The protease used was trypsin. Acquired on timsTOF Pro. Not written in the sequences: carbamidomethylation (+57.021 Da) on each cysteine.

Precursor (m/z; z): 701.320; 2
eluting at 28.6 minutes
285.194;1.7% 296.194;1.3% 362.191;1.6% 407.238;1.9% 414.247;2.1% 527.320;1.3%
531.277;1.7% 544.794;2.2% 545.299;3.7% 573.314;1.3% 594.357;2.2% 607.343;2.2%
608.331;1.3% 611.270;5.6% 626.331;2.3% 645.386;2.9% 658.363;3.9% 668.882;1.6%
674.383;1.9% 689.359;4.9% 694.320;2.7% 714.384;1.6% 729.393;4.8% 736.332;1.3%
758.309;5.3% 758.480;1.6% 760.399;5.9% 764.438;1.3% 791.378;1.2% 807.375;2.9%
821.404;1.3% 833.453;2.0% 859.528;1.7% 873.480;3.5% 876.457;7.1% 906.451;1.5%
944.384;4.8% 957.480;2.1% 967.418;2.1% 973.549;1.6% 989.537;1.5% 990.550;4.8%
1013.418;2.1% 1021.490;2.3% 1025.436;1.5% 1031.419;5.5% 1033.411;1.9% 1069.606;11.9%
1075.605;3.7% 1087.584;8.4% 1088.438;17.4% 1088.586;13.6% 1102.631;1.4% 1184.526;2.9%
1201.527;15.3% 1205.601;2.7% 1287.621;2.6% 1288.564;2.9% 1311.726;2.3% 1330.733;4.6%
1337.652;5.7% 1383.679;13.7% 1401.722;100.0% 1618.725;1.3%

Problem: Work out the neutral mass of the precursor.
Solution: Result 1400.625 Da; calc: (m/z − 1.00728) × 2.

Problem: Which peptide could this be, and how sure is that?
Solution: LSLGSWM(ox)GYDEK (secure)

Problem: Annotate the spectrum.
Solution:
1088.438  y9
1201.527  y10
611.270  y5
1031.419  y8
758.309  y6
944.384  y7
1288.564  y11
626.331  b6-H2O
1013.418  y8-H2O
967.418  y8-CH4SO
296.194  b3-H2O
791.378  b7

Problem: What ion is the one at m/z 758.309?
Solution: The identity of the m/z 758.309 peak is y6: the last 6 residues (MGYDEK), charge 1+.